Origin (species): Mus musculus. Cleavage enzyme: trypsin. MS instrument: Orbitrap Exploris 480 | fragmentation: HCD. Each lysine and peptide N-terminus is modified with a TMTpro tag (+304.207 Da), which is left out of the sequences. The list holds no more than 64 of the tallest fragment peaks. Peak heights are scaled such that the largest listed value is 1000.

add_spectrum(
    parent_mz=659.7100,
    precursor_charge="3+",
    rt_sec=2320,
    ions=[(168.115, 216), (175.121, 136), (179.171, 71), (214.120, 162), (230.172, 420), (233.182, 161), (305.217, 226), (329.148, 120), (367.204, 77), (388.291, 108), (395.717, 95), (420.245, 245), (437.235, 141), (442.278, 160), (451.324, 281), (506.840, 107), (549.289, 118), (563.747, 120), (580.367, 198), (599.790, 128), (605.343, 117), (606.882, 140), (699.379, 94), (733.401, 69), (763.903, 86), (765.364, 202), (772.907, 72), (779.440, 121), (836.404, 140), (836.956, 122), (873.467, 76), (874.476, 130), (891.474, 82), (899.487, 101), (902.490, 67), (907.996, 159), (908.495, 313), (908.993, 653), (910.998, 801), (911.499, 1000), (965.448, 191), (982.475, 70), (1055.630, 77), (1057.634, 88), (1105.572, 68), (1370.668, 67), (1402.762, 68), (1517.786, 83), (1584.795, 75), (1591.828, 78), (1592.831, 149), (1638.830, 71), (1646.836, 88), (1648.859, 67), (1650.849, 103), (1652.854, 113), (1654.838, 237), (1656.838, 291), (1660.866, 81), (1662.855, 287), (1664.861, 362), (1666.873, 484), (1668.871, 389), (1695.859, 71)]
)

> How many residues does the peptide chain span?
The peptide is 9 residues long.

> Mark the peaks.
| m/z | ion |
|---|---|
| 451.324 | y1 |
| 580.367 | y2 |
| 506.840 | y3++ |
| 606.882 | y5++ |
| 779.440 | y8++ |
| 420.245 | b1 |
| 549.289 | b2 |
| 765.364 | b4 |
| 836.404 | b5 |
| 965.448 | b6 |
| 699.379 | b7++ |
| 763.903 | b8++ |
| 305.217 | cleaved tag |

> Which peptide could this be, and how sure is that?
DESEAEKEK, almost certain

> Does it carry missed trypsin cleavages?
Count: 1. Location: after K7.

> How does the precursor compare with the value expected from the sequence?
Compared with the calculated m/z (659.7034), the error amounts to +10.0 ppm.